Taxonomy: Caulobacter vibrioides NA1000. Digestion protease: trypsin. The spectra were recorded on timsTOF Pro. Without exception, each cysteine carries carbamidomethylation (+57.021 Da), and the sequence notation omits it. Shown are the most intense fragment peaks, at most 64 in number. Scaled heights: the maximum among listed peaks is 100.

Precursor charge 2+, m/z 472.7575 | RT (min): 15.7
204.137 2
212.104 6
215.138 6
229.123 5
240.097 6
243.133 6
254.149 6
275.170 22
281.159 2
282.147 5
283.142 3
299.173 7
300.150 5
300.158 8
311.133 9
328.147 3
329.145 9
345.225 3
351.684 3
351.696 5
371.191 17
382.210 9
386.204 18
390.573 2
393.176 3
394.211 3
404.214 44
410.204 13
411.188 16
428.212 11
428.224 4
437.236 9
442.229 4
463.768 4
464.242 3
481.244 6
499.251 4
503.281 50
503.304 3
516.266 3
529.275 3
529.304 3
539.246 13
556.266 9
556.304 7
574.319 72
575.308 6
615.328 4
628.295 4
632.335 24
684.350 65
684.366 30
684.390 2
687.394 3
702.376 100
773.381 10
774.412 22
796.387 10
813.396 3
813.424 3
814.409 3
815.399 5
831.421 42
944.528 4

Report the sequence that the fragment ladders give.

The uncharged mass of the precursor at m/z 472.7575 (2+) is 943.500 Da.

We read the y series from the C-terminus, starting from water plus a proton (19.018):
y2 204.137: +185.119 = tentatively G + K, order unknown
y3 275.170: +71.033 = A
y4 404.214: +129.044 = E
y5 503.281: +99.067 = V
y6 574.319: +71.038 = A
y7 702.376: +128.057 = Q
y8 831.421: +129.045 = E
Difference between MH+ and the last y ion: 113.09 = L/I

We read the b series from the N-terminus, starting from a proton (1.007):
b2 243.133: +242.126 = tentatively E + L/I, or K + N, order unknown
b3 371.191: +128.058 = Q
b4 442.229: +71.038 = A

These singly charged ions give only part of the sequence: LEQAVEA{185.119}. Read L as L or I.

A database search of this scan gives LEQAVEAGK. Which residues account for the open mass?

The gap of 185.119 is GK, calculated 185.116.
Calculated mass 943.497 Da; observed 943.500 Da.

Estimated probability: 0.99
Peak annotations:
* 702.376 = y7
* 574.319 = y6
* 503.281 = y5
* 404.214 = y4
* 831.421 = y8
* 684.366 = y7-H2O
* 275.170 = y3
* 386.204 = y4-H2O
* 371.191 = b3
* 428.212 = internal EQAV
* 311.133 = internal EQA-H2O
* 329.145 = internal EQA
* 300.158 = internal AVE
* 299.173 = internal QAV
* 556.304 = y6-H2O
* 243.133 = b2
* 215.138 = a2
* 351.696 = y7 2+
* 282.147 = internal AVE-H2O
* 442.229 = b4
* 464.242 = parent-NH3 2+
* 204.137 = y2